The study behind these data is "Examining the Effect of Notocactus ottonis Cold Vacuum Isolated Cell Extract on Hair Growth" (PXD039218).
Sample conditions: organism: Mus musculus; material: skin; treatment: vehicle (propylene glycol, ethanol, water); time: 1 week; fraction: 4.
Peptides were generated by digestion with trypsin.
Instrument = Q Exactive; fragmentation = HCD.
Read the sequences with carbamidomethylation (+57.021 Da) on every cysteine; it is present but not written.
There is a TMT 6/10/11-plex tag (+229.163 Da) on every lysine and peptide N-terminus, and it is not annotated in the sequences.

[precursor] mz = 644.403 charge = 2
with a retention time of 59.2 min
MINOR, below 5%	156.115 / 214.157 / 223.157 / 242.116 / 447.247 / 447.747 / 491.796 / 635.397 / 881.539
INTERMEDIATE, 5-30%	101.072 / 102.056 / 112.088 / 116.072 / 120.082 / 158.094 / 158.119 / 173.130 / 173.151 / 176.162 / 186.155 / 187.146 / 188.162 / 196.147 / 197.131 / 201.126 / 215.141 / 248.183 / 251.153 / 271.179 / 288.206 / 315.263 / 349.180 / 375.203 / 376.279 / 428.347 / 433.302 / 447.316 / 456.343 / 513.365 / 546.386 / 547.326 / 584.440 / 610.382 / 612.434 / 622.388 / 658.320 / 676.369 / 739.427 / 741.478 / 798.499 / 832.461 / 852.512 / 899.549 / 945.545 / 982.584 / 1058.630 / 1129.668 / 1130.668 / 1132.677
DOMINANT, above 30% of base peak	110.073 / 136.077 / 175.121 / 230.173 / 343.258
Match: LLGVEGTTLR (confidence 99%)
Mods: only the fixed ones; Formula: C54[13C]4H103N14[15N]O17; Monoisotopic mass: 1286.7761 Da; Share of listed intensity explained: 53%; Bonds covered: 9 of 9; From protein: Unconventional myosin-Ic (Myo1c, Q9WTI7); Protein positions: 341-350; Measured neutral mass: 1286.791 Da; Order not fixed by the main ion series: none
Ion assignments:
  102.06 E immonium
  112.09 R-NH3 immonium
  158.09 y1-NH3
  175.12 y1
  230.17 cleaved tag
  271.18 y2-NH3
  288.21 y2
  315.26 a1
  343.26 b1
  428.35 a2
  456.34 b2
  513.37 b3
  547.33 y5
  584.44 a4
  612.43 b4
  635.40 precursor-H2O 2+
  676.37 y6
  741.48 b5
  798.50 b6
  832.46 y8
  881.54 b7-H2O
  899.55 b7
  945.55 y9
  982.58 b8-H2O